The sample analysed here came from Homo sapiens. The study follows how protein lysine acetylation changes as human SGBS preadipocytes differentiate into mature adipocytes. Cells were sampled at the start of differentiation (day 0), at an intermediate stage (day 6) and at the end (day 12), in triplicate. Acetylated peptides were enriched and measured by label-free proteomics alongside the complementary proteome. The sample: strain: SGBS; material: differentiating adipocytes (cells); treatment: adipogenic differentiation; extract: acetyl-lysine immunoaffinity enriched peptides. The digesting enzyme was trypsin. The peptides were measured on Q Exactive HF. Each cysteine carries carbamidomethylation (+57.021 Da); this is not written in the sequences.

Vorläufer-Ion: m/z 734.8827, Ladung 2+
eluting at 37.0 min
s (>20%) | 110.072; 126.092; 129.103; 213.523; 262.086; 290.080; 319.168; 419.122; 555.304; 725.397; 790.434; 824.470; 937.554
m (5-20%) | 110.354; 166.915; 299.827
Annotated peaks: [(419.122, "b3"), (937.554, "y8"), (824.470, "y7"), (290.080, "b2"), (725.397, "y6"), (110.072, "imm(H)"), (319.168, "y3"), (126.092, "imm(K(ac)-NH3)"), (555.304, "y5"), (262.086, "a2")]
Proposed peptide: CEEILVK[+42.0106]HVGSR
Confidence in the match: very strong
Mass error: +0.3 ppm | Intensity explained: 74% | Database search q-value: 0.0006 | From protein: Filamin-A (FLNA, P21333) | Position in protein: 2601-2612 | Taxon: Homo sapiens | Stretches of unproven order: C1-E2, H8-V9, G10-R12